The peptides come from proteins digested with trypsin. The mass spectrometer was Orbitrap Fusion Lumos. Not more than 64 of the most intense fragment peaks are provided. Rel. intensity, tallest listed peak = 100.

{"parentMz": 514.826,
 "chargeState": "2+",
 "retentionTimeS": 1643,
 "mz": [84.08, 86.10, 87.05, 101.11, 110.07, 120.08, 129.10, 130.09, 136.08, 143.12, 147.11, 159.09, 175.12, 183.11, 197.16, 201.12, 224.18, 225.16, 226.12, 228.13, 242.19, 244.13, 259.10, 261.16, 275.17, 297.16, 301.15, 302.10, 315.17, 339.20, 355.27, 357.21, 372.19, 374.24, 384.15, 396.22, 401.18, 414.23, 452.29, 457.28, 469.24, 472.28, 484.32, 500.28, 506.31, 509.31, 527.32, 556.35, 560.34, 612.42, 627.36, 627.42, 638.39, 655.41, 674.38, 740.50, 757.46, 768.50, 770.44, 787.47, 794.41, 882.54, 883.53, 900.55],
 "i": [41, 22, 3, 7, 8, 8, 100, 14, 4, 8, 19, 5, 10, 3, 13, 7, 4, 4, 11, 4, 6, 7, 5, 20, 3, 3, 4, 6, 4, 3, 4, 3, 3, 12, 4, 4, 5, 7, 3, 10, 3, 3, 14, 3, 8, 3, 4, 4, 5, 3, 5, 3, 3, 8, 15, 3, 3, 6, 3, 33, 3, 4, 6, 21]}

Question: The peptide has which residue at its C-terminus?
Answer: K, that is, lysine.

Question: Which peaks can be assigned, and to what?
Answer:
imm K-NH3: 84.08
imm L/I: 86.10
imm N: 87.05
a(1)+: 101.11
y(1)-H2O+: 129.10
y(1)-NH3+: 130.09
y(1)+: 147.11
b(2)-H2O+: 224.18
b(2)-NH3+: 225.16
int. LN: 228.13
b(2)+: 242.19
y(2)-NH3+: 244.13
y(2)+: 261.16
int. LNS-H2O: 297.16
int. NSV: 301.15
int. LNS: 315.17
b(3)+: 355.27
y(3)-NH3+: 357.21
y(3)+: 374.24
int. LNSV: 414.23
b(4)-NH3+: 452.29
prec-NH3++: 506.31
b(5)+: 556.35
y(5)+: 560.34
a(6)+: 627.42
b(6)-NH3+: 638.39
b(6)+: 655.41
y(6)+: 674.38
a(7)+: 740.50
b(7)+: 768.50
y(7)-NH3+: 770.44
y(7)+: 787.47
b(8)+: 882.54
y(8)-NH3+: 883.53
y(8)+: 900.55

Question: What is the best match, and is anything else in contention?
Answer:
* KLLNSVLNK (0.99)

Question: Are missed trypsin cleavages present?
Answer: Uncut after K1; total 1.